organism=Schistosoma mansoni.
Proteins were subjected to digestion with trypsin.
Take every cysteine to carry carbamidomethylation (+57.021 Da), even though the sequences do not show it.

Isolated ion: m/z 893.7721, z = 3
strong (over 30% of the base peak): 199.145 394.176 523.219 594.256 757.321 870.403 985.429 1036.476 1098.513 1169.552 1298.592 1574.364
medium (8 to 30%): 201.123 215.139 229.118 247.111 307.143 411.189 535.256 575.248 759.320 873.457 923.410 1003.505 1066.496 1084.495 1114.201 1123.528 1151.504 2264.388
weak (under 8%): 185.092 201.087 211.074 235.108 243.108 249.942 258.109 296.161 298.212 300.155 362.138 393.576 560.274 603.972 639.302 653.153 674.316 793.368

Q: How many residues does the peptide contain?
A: 24 residues.

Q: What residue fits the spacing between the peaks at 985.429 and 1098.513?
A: Observed 113.084, residue mass 113.084, matched to leucine or isoleucine (L/I).

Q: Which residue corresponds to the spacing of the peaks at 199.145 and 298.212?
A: Subtraction gives 99.067, which matches the residue mass of valine (V) (99.068).

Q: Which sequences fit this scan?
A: VVVM[+15.9949]DKPSPPTDVEAIDIYAESCK [very strong]

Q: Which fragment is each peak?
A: 307.14: y(2), 394.18: y(3), 523.22: y(4), 594.26: y(5), 757.32: y(6), 870.40: y(7), 985.43: y(8), 1098.51: y(9), 1169.55: y(10), 1298.59: y(11), 199.15: b(2), 298.21: b(3), 560.27: b(5), 185.09: int. PS, 201.09: int. EA, 201.12: int. VE-CO, 229.12: int. VE, 235.11: int. YA, 247.11: int. VM[+15.9949], 296.16: int. PPT, 300.16: int. VEA, 362.14: int. VM[+15.9949]D, 411.19: int. PPTD, 639.30: int. PPTDVE

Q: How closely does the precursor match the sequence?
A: Error in ppm: +4.7 (calculated m/z 893.7679).

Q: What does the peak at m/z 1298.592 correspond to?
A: mz=1298.592; ion=y(11); description=the last 11 residues (EAIDIYAESCK), charge 1+

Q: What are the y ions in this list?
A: y2, y3, y4, y5, y6, y7, y8, y9, y10 and y11.